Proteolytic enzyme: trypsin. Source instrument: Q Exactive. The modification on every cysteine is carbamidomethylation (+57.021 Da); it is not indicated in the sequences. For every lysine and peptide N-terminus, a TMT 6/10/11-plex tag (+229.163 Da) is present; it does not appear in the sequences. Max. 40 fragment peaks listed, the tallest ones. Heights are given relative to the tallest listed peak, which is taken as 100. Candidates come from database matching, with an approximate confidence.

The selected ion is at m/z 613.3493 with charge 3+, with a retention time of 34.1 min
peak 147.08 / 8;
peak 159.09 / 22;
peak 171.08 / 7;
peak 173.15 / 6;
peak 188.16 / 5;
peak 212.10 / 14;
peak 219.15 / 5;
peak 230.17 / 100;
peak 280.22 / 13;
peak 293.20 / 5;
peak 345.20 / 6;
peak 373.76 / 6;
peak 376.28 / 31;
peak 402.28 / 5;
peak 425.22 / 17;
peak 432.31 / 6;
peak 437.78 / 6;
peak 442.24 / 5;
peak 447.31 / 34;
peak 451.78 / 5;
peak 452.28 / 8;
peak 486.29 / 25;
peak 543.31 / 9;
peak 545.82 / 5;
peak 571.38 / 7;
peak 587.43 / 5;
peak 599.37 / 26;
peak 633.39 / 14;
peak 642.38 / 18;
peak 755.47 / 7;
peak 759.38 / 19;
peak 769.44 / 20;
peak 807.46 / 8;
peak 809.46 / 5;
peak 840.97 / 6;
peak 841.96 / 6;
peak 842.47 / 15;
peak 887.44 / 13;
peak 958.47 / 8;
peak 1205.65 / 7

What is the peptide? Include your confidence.
1. KWEESSWAK	very strong

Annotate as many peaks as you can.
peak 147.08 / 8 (unassigned);
peak 159.09 / 22 (imm(W));
peak 171.08 / 7 (unassigned);
peak 173.15 / 6 (unassigned);
peak 188.16 / 5 (unassigned);
peak 212.10 / 14 (unassigned);
peak 219.15 / 5 (unassigned);
peak 230.17 / 100 (intact tag);
peak 280.22 / 13 (unassigned);
peak 293.20 / 5 (unassigned);
peak 345.20 / 6 (unassigned);
peak 373.76 / 6 (unassigned);
peak 376.28 / 31 (y1);
peak 402.28 / 5 (unassigned);
peak 425.22 / 17 (unassigned);
peak 432.31 / 6 (unassigned);
peak 437.78 / 6 (unassigned);
peak 442.24 / 5 (unassigned);
peak 447.31 / 34 (y2);
peak 451.78 / 5 (b3²⁺);
peak 452.28 / 8 (unassigned);
peak 486.29 / 25 (unassigned);
peak 543.31 / 9 (unassigned);
peak 545.82 / 5 (unassigned);
peak 571.38 / 7 (unassigned);
peak 587.43 / 5 (b1);
peak 599.37 / 26 (unassigned);
peak 633.39 / 14 (y3);
peak 642.38 / 18 (unassigned);
peak 755.47 / 7 (unassigned);
peak 759.38 / 19 (unassigned);
peak 769.44 / 20 (unassigned);
peak 807.46 / 8 (y5);
peak 809.46 / 5 (unassigned);
peak 840.97 / 6 (unassigned);
peak 841.96 / 6 (unassigned);
peak 842.47 / 15 (unassigned);
peak 887.44 / 13 (unassigned);
peak 958.47 / 8 (unassigned);
peak 1205.65 / 7 (b6)

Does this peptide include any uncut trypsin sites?
1 (after K1).